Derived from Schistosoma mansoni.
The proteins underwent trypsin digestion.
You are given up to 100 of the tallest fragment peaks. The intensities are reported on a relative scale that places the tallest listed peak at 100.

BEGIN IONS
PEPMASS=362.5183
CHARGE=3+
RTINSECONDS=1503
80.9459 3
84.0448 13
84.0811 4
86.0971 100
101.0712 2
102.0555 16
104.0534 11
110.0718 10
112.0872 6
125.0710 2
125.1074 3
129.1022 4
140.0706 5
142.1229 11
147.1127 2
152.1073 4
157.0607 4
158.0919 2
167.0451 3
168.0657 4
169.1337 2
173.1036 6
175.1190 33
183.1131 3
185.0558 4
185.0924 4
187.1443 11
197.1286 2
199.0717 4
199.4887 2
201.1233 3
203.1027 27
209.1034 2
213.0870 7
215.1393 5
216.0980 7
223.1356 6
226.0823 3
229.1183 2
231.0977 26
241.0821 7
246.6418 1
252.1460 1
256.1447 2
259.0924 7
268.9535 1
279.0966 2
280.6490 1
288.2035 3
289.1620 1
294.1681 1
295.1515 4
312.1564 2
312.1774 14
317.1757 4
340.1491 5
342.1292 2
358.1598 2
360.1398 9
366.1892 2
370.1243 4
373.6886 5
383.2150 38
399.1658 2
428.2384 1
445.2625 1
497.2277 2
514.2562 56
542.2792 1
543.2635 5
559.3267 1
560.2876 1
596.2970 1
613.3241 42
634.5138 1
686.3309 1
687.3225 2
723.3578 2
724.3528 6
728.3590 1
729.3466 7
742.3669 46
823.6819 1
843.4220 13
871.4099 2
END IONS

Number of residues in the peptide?
The peptide has 9 residues.

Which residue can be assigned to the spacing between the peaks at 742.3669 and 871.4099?
The two peaks differ by 129.0430; this matches glutamate (E), residue mass 129.0426.

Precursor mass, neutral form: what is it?
1084.533 Da, found by subtracting 1.00728 from the m/z and multiplying the difference by 3.

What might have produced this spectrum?
LTEEVMAHR (confidence 99%)

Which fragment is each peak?
y1 = 175.1190; y2 = 312.1774; y3 = 383.2150; y4 = 514.2562; y5 = 613.3241; y6 = 742.3669; y7 = 871.4099; b2 = 215.1393; y1-NH3 = 158.0919; y2-H2O = 294.1681; y2-NH3 = 295.1515; y3-NH3 = 366.1892; y4-NH3 = 497.2277; y5-NH3 = 596.2970; y6-H2O = 724.3528; b2-H2O = 197.1286; a2 = 187.1443; int EV-CO = 201.1233; int TE-CO = 203.1027; int AH = 209.1034; int TE-H2O = 213.0870; int EV = 229.1183; int TE = 231.0977; int EE-H2O = 241.0821; int EE = 259.0924; int EEV-H2O = 340.1491; int TEE-H2O = 342.1292; int EEV = 358.1598; int TEE = 360.1398; imm. E-H2O = 84.0448; imm. L/I = 86.0971; imm. E = 102.0555; imm. M = 104.0534; imm. H = 110.0718; imm. R-NH3 = 112.0872

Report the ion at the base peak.
For m/z 86.0971, the assignment is imm. L/I: the immonium ion of leucine or isoleucine.

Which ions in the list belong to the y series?
y1, y2, y3, y4, y5, y6 and y7.

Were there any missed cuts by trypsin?
Zero.

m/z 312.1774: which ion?
Peak m/z 312.1774 -> y2: the last 2 residues (HR), charge 1+.